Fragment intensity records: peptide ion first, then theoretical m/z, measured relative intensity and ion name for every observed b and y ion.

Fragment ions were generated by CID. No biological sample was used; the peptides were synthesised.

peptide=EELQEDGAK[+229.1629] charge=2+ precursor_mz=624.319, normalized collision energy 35
m/z:259.092 i:62 label:b2,
m/z:372.177 i:94 label:b3,
m/z:374.706 i:47 label:y5++,
m/z:376.276 i:1000 label:y1,
m/z:438.735 i:203 label:y6++,
m/z:447.313 i:250 label:y2,
m/z:495.277 i:500 label:y7++,
m/z:500.235 i:172 label:b4,
m/z:504.334 i:750 label:y3,
m/z:559.798 i:375 label:y8++,
m/z:619.361 i:219 label:y4,
m/z:629.278 i:94 label:b5,
m/z:744.305 i:203 label:b6,
m/z:748.404 i:531 label:y5,
m/z:801.326 i:109 label:b7,
m/z:872.363 i:250 label:b8,
m/z:876.462 i:141 label:y6

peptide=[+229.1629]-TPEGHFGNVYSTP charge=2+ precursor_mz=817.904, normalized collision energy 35
m/z:331.218 i:32 label:b1,
m/z:449.735 i:16 label:b6++,
m/z:535.267 i:129 label:b8++,
m/z:557.313 i:48 label:b3,
m/z:584.801 i:726 label:b9++,
m/z:614.335 i:16 label:b4,
m/z:652.799 i:226 label:y12++,
m/z:666.333 i:968 label:b10++,
m/z:709.849 i:306 label:b11++,
m/z:737.346 i:113 label:y7,
m/z:751.394 i:1000 label:b5,
m/z:760.373 i:500 label:b12++,
m/z:898.462 i:65 label:b6,
m/z:955.484 i:16 label:b7,
m/z:1069.526 i:32 label:b8,
m/z:1078.495 i:16 label:y10,
m/z:1168.595 i:97 label:b9,
m/z:1304.591 i:32 label:y12,
m/z:1331.658 i:32 label:b10

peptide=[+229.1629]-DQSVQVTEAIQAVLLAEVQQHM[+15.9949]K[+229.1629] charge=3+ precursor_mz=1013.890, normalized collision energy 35
m/z:330.689 i:105 label:y3++,
m/z:345.197 i:105 label:b1,
m/z:376.276 i:947 label:y1,
m/z:473.256 i:368 label:b2,
m/z:508.281 i:105 label:y6++,
m/z:523.311 i:158 label:y2,
m/z:560.288 i:210 label:b3,
m/z:572.803 i:368 label:y7++,
m/z:608.321 i:210 label:y8++,
m/z:659.356 i:368 label:b4,
m/z:660.370 i:526 label:y3,
m/z:664.863 i:158 label:y9++,
m/z:721.405 i:158 label:y10++,
m/z:770.940 i:263 label:y11++,
m/z:787.415 i:737 label:b5,
m/z:788.429 i:368 label:y4,
m/z:806.458 i:210 label:y12++,
m/z:870.487 i:263 label:y13++,
m/z:886.483 i:737 label:b6,
m/z:916.487 i:579 label:y5,
m/z:927.029 i:368 label:y14++,
m/z:962.548 i:526 label:y15++,
m/z:987.531 i:1000 label:b7,
m/z:1027.069 i:105 label:y16++,
m/z:1077.593 i:158 label:y17++,
m/z:1116.573 i:263 label:b8,
m/z:1127.127 i:210 label:y18++,
m/z:1144.598 i:526 label:y7,
m/z:1187.611 i:421 label:b9,
m/z:1191.157 i:210 label:y19++,
m/z:1215.635 i:684 label:y8,
m/z:1240.691 i:105 label:y20++,
m/z:1259.179 i:316 label:b21++,
m/z:1284.207 i:263 label:y21++,
m/z:1300.695 i:579 label:b10,
m/z:1328.719 i:368 label:y9,
m/z:1332.697 i:473 label:b22++,
m/z:1348.236 i:105 label:y22++,
m/z:1428.753 i:210 label:b11,
m/z:1441.803 i:684 label:y10,
m/z:1499.790 i:105 label:b12,
m/z:1540.872 i:158 label:y11,
m/z:1598.859 i:158 label:b13,
m/z:1611.909 i:53 label:y12,
m/z:1853.052 i:105 label:y14

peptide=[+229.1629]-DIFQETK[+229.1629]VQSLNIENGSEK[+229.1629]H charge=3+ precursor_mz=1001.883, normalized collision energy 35
m/z:345.197 i:232 label:b1,
m/z:450.740 i:18 label:y6++,
m/z:458.281 i:143 label:b2,
m/z:513.335 i:143 label:y2,
m/z:515.262 i:36 label:y7++,
m/z:571.804 i:179 label:y8++,
m/z:605.350 i:71 label:b3,
m/z:628.825 i:89 label:y9++,
m/z:642.377 i:71 label:y3,
m/z:660.882 i:232 label:b7++,
m/z:685.367 i:161 label:y10++,
m/z:710.416 i:286 label:b8++,
m/z:728.883 i:54 label:y11++,
m/z:729.409 i:125 label:y4,
m/z:733.408 i:125 label:b4,
m/z:774.445 i:482 label:b9++,
m/z:786.431 i:214 label:y5,
m/z:792.913 i:71 label:y12++,
m/z:817.961 i:411 label:b10++,
m/z:842.447 i:89 label:y13++,
m/z:862.451 i:196 label:b5,
m/z:874.503 i:375 label:b11++,
m/z:900.474 i:429 label:y6,
m/z:931.525 i:1000 label:b12++,
m/z:963.498 i:214 label:b6,
m/z:988.067 i:321 label:b13++,
m/z:1021.076 i:54 label:y14++,
m/z:1029.516 i:232 label:y7,
m/z:1052.588 i:321 label:b14++,
m/z:1071.600 i:89 label:y15++,
m/z:1109.610 i:250 label:b15++,
m/z:1136.121 i:89 label:y16++,
m/z:1138.120 i:125 label:b16++,
m/z:1142.600 i:143 label:y8,
m/z:1181.636 i:107 label:b17++,
m/z:1200.150 i:89 label:y17++,
m/z:1246.158 i:143 label:b18++,
m/z:1256.643 i:232 label:y9,
m/z:1273.684 i:232 label:y18++,
m/z:1320.756 i:71 label:b7,
m/z:1330.226 i:107 label:y19++,
m/z:1369.727 i:89 label:y10,
m/z:1419.825 i:89 label:b8,
m/z:1424.787 i:678 label:b19++,
m/z:1456.759 i:107 label:y11,
m/z:1547.883 i:36 label:b9,
m/z:1584.818 i:36 label:y12,
m/z:1683.886 i:36 label:y13,
m/z:1748.000 i:36 label:b11

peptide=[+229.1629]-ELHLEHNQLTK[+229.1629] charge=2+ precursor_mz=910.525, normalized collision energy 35
m/z:359.213 i:210 label:b1,
m/z:376.276 i:160 label:y1,
m/z:472.297 i:300 label:b2,
m/z:477.323 i:220 label:y2,
m/z:590.407 i:150 label:y3,
m/z:606.351 i:30 label:y8++,
m/z:609.356 i:400 label:b3,
m/z:615.825 i:30 label:b8++,
m/z:672.367 i:20 label:b9++,
m/z:674.880 i:100 label:y9++,
m/z:718.466 i:190 label:y4,
m/z:722.440 i:380 label:b4,
m/z:731.422 i:230 label:y10++,
m/z:832.509 i:1000 label:y5,
m/z:851.482 i:570 label:b5,
m/z:969.568 i:650 label:y6,
m/z:988.541 i:210 label:b6,
m/z:1098.610 i:440 label:y7,
m/z:1102.584 i:170 label:b7,
m/z:1211.695 i:390 label:y8,
m/z:1230.643 i:110 label:b8,
m/z:1343.727 i:100 label:b9,
m/z:1348.753 i:230 label:y9,
m/z:1444.775 i:40 label:b10,
m/z:1461.838 i:90 label:y10

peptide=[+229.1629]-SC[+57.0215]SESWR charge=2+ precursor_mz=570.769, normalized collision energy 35
m/z:175.119 i:140 label:y1,
m/z:289.140 i:40 label:y4++,
m/z:317.202 i:70 label:b1,
m/z:361.198 i:70 label:y2,
m/z:412.671 i:20 label:y6++,
m/z:448.230 i:840 label:y3,
m/z:477.233 i:100 label:b2,
m/z:564.265 i:100 label:b3,
m/z:577.273 i:30 label:y4,
m/z:664.305 i:110 label:y5,
m/z:693.307 i:1000 label:b4,
m/z:780.340 i:690 label:b5,
m/z:824.336 i:130 label:y6,
m/z:966.419 i:290 label:b6

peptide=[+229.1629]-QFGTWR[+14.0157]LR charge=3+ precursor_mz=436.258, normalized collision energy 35
m/z:175.119 i:930 label:y1,
m/z:229.664 i:50 label:y3++,
m/z:288.203 i:620 label:y2,
m/z:322.703 i:240 label:y4++,
m/z:358.229 i:1000 label:b1,
m/z:373.227 i:140 label:y5++,
m/z:401.738 i:110 label:y6++,
m/z:458.320 i:80 label:y3,
m/z:475.272 i:170 label:y7++,
m/z:505.297 i:400 label:b2,
m/z:510.285 i:740 label:b6++,
m/z:562.319 i:640 label:b3,
m/z:566.827 i:910 label:b7++,
m/z:644.399 i:60 label:y4,
m/z:663.366 i:590 label:b4,
m/z:745.447 i:20 label:y5,
m/z:802.468 i:10 label:y6,
m/z:849.446 i:160 label:b5,
m/z:949.537 i:30 label:y7

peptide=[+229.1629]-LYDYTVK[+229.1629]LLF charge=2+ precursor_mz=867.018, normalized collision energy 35
m/z:343.254 i:110 label:b1,
m/z:506.318 i:80 label:b2,
m/z:621.345 i:830 label:b3,
m/z:671.395 i:630 label:b7++,
m/z:695.895 i:10 label:y9++,
m/z:727.937 i:1000 label:b8++,
m/z:749.512 i:160 label:y4,
m/z:784.408 i:900 label:b4,
m/z:848.581 i:340 label:y5,
m/z:885.456 i:80 label:b5,
m/z:949.628 i:90 label:y6,
m/z:984.524 i:120 label:b6,
m/z:1112.692 i:610 label:y7,
m/z:1227.719 i:140 label:y8,
m/z:1341.782 i:20 label:b7,
m/z:1390.782 i:160 label:y9

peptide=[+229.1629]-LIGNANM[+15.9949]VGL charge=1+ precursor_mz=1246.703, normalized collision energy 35
m/z:456.338 i:150 label:b2,
m/z:513.360 i:50 label:b3,
m/z:627.403 i:160 label:b4,
m/z:698.440 i:250 label:b5,
m/z:791.372 i:40 label:y8,
m/z:812.483 i:310 label:b6,
m/z:904.456 i:140 label:y9,
m/z:959.518 i:460 label:b7,
m/z:1058.587 i:1000 label:b8,
m/z:1115.608 i:510 label:b9

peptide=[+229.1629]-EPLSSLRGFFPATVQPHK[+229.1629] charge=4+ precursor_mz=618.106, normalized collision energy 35
m/z:257.171 i:180 label:y2++,
m/z:305.697 i:510 label:y3++,
m/z:313.526 i:20 label:y6+++,
m/z:359.213 i:70 label:b1,
m/z:369.727 i:30 label:y4++,
m/z:376.276 i:440 label:y1,
m/z:418.578 i:10 label:y9+++,
m/z:419.261 i:40 label:y5++,
m/z:456.266 i:30 label:b2,
m/z:469.785 i:20 label:y6++,
m/z:486.608 i:20 label:y11+++,
m/z:505.303 i:40 label:y7++,
m/z:506.803 i:60 label:b7++,
m/z:513.335 i:250 label:y2,
m/z:535.314 i:30 label:b8++,
m/z:538.642 i:20 label:y12+++,
m/z:553.830 i:70 label:y8++,
m/z:569.350 i:60 label:b3,
m/z:576.337 i:30 label:y13+++,
m/z:605.347 i:90 label:y14+++,
m/z:608.848 i:230 label:b9++,
m/z:610.387 i:930 label:y3,
m/z:627.364 i:30 label:y9++,
m/z:634.358 i:30 label:y15+++,
m/z:656.382 i:20 label:b4,
m/z:672.053 i:30 label:y16+++,
m/z:682.382 i:650 label:b10++,
m/z:700.898 i:10 label:y10++,
m/z:704.404 i:130 label:y17+++,
m/z:729.409 i:60 label:y11++,
m/z:730.909 i:30 label:b11++,
m/z:738.446 i:70 label:y4,
m/z:743.414 i:20 label:b5,
m/z:766.427 i:590 label:b12++,
m/z:807.459 i:330 label:y12++,
m/z:816.951 i:480 label:b13++,
m/z:837.514 i:20 label:y5,
m/z:856.498 i:10 label:b6,
m/z:866.485 i:360 label:b14++,
m/z:930.514 i:1000 label:b15++

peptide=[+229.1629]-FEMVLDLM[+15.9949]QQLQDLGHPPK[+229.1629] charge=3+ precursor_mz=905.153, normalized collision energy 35
m/z:354.224 i:28 label:y4++,
m/z:376.276 i:472 label:y1,
m/z:377.239 i:167 label:b1,
m/z:439.276 i:56 label:y6++,
m/z:473.328 i:139 label:y2,
m/z:496.790 i:56 label:y7++,
m/z:506.281 i:56 label:b2,
m/z:570.381 i:917 label:y3,
m/z:617.361 i:28 label:y9++,
m/z:637.322 i:83 label:b3,
m/z:681.391 i:28 label:y10++,
m/z:707.440 i:56 label:y4,
m/z:736.390 i:83 label:b4,
m/z:745.420 i:56 label:y11++,
m/z:764.462 i:139 label:y5,
m/z:818.938 i:56 label:y12++,
m/z:849.474 i:167 label:b5,
m/z:875.480 i:1000 label:y13++,
m/z:877.546 i:250 label:y6,
m/z:932.993 i:28 label:y14++,
m/z:964.501 i:167 label:b6,
m/z:989.535 i:56 label:y15++,
m/z:992.573 i:28 label:y7,
m/z:1039.069 i:28 label:y16++,
m/z:1077.585 i:111 label:b7,
m/z:1104.590 i:56 label:y17++,
m/z:1169.592 i:56 label:b18++,
m/z:1224.621 i:28 label:b8

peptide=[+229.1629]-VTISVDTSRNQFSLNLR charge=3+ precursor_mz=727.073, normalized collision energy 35
m/z:301.685 i:30 label:y5++,
m/z:329.239 i:40 label:b1,
m/z:402.246 i:10 label:y3,
m/z:430.286 i:40 label:b2,
m/z:515.330 i:30 label:y4,
m/z:543.370 i:70 label:b3,
m/z:574.320 i:20 label:y9++,
m/z:594.843 i:40 label:b9++,
m/z:602.362 i:70 label:y5,
m/z:617.836 i:30 label:y10++,
m/z:630.402 i:60 label:b4,
m/z:651.864 i:60 label:b10++,
m/z:668.360 i:1000 label:y11++,
m/z:715.894 i:70 label:b11++,
m/z:749.430 i:50 label:y6,
m/z:775.408 i:20 label:y13++,
m/z:789.428 i:50 label:b12++,
m/z:818.924 i:60 label:y14++,
m/z:832.944 i:60 label:b13++,
m/z:844.498 i:370 label:b6,
m/z:875.466 i:50 label:y15++,
m/z:877.489 i:20 label:y7,
m/z:889.486 i:80 label:b14++,
m/z:925.990 i:210 label:y16++,
m/z:945.545 i:30 label:b7,
m/z:946.507 i:130 label:b15++,
m/z:991.532 i:50 label:y8,
m/z:1003.049 i:70 label:b16++

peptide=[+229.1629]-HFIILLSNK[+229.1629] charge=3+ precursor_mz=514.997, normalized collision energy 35
m/z:188.642 i:10 label:y1++,
m/z:289.179 i:30 label:y3++,
m/z:314.194 i:100 label:b3++,
m/z:345.721 i:180 label:y4++,
m/z:367.229 i:70 label:b1,
m/z:370.736 i:350 label:b4++,
m/z:376.276 i:540 label:y1,
m/z:402.263 i:120 label:y5++,
m/z:427.279 i:1000 label:b5++,
m/z:458.805 i:100 label:y6++,
m/z:483.821 i:810 label:b6++,
m/z:490.319 i:530 label:y2,
m/z:527.337 i:490 label:b7++,
m/z:577.351 i:830 label:y3,
m/z:584.358 i:210 label:b8++,
m/z:588.881 i:10 label:y8++,
m/z:627.382 i:140 label:b3,
m/z:690.435 i:170 label:y4,
m/z:740.466 i:220 label:b4,
m/z:803.519 i:30 label:y5,
m/z:853.550 i:180 label:b5,
m/z:916.603 i:150 label:y6,
m/z:966.634 i:20 label:b6

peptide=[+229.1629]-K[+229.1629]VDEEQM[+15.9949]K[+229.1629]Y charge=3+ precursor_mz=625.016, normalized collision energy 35
m/z:294.218 i:30 label:b1++,
m/z:343.752 i:40 label:b2++,
m/z:401.265 i:1000 label:b3++,
m/z:465.787 i:140 label:b4++,
m/z:530.308 i:230 label:b5++,
m/z:539.339 i:70 label:y2,
m/z:587.428 i:10 label:b1,
m/z:594.276 i:190 label:y7++,
m/z:643.810 i:10 label:y8++,
m/z:667.855 i:40 label:b7++,
m/z:686.374 i:40 label:y3,
m/z:801.523 i:30 label:b3,
m/z:814.433 i:40 label:y4,
m/z:943.476 i:30 label:y5,
m/z:1059.609 i:20 label:b5,
m/z:1072.518 i:120 label:y6,
m/z:1187.667 i:10 label:b6